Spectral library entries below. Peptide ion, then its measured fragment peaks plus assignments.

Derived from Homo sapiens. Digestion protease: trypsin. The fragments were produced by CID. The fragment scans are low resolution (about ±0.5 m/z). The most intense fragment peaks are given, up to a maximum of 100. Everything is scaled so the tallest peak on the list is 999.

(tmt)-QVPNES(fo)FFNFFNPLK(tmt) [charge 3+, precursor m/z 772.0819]
'1321.5': 43
'1320.5': 34 b9
'1273.5': 39
'1207.5': 43
'1206.5': 40 b8
'1060.5': 40
'1059.5': 42 b7
'1045.9': 27
'1045.3': 29
'1021.0': 30
'970.5': 46
'969.7': 24
'964.1': 33
'963.1': 22
'962.0': 76
'961.2': 29
'934.4': 44
'914.4': 24
'913.6': 63
'912.6': 26
'905.7': 25
'881.3': 23
'866.5': 34
'865.5': 97
'864.7': 39
'857.5': 21
'856.6': 63
'850.1': 23
'848.3': 86 y5 isotope
'847.5': 124 y5
'830.4': 23 y5-NH3
'817.0': 22
'809.0': 73
'808.1': 183 b11^2+
'804.8': 21
'799.5': 38
'797.5': 40 b5
'785.6': 28
'763.5': 51
'760.9': 166
'759.7': 33
'757.6': 41
'756.7': 27
'755.4': 50
'754.4': 152
'752.7': 47
'751.7': 61
'745.8': 47
'742.5': 151
'740.1': 26
'737.3': 32
'736.5': 56
'735.4': 306
'734.5': 999 b10^2+
'732.7': 32
'730.6': 24
'720.5': 39
'712.1': 46
'702.4': 28
'701.4': 85 y4 isotope
'700.5': 161 y4
'697.6': 67
'683.4': 21
'682.5': 22
'679.4': 30
'676.3': 24
'673.4': 105
'672.3': 26
'668.6': 25
'660.9': 58
'655.4': 28
'653.3': 21
'650.5': 23
'647.4': 36
'643.2': 23
'628.5': 22
'603.9': 48
'588.4': 34
'587.4': 161 y3 isotope
'586.4': 388 y3
'568.5': 48
'566.3': 121
'565.4': 29
'549.3': 407
'548.3': 135
'547.5': 51
'523.4': 29
'507.5': 33
'489.4': 34 y2
'467.2': 67
'457.3': 94 b2
'451.2': 27
'449.2': 36
'409.2': 26
'377.2': 23 y1 isotope
'376.3': 111 y1
'328.2': 112
'327.3': 32
'293.8': 25
'253.1': 31
Conf.: 0.90